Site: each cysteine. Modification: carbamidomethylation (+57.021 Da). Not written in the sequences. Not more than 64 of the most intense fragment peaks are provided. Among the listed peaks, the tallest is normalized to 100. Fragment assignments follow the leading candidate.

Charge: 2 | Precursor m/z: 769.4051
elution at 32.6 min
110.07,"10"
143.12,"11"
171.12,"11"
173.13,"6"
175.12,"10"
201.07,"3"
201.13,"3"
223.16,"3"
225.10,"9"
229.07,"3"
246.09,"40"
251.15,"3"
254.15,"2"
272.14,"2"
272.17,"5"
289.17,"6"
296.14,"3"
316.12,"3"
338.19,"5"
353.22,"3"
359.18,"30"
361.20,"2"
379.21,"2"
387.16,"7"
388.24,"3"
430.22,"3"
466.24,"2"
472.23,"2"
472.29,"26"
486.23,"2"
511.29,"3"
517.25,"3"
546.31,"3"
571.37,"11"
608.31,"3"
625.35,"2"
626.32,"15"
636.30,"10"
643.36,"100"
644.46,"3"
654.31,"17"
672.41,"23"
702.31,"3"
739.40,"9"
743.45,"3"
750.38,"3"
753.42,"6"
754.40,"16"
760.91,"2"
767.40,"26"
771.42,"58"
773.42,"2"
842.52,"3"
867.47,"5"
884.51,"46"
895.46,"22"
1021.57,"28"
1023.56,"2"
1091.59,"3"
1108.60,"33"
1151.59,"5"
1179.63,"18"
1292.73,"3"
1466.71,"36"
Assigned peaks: 175.12 (y1) | 289.17 (y2) | 388.24 (y3) | 546.31 (y5) | 643.36 (y6) | 771.42 (y7) | 884.51 (y8) | 1021.57 (y9) | 511.29 (y9(2+)) | 1108.60 (y10) | 1179.63 (y11) | 1292.73 (y12) | 246.09 (b2) | 359.18 (b3) | 430.22 (b4) | 517.25 (b5) | 654.31 (b6) | 767.40 (b7) | 895.46 (b8) | 272.14 (y2-17) | 625.35 (y6-18) | 753.42 (y7-18) | 754.40 (y7-17) | 229.07 (b2-17) | 636.30 (b6-18) | 750.38 (b7-17) | 626.32 (a6) | 739.40 (a7) | 173.13 (int(TV-28)) | 201.13 (int(TV)) | 223.16 (int(HI-28)) | 225.10 (int(SH)) | 251.15 (int(HI)) | 296.14 (int(ASH)) | 338.19 (int(SHI)) | 379.21 (int(HIQ)) | 466.24 (int(SHIQ)) | 110.07 (imm H)
Best match: MNLASHIQPGTVNR, 99%
Mods: none
Formula: C64H108N22O20S
Calculated monoisotopic mass: 1536.7831 Da
Error: +8.2 ppm
Explained intensity: 76%
From protein: Transcriptional repressor p66-beta (GATAD2B, Q8WXI9)
Residues: 318-331
Taxon: Homo sapiens
Observed mass: 1536.796 Da
Order not fixed by the main ion series: M1-N2, G10-T11

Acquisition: Sampled organism(s): Homo sapiens. Fragmentation was done with HCD.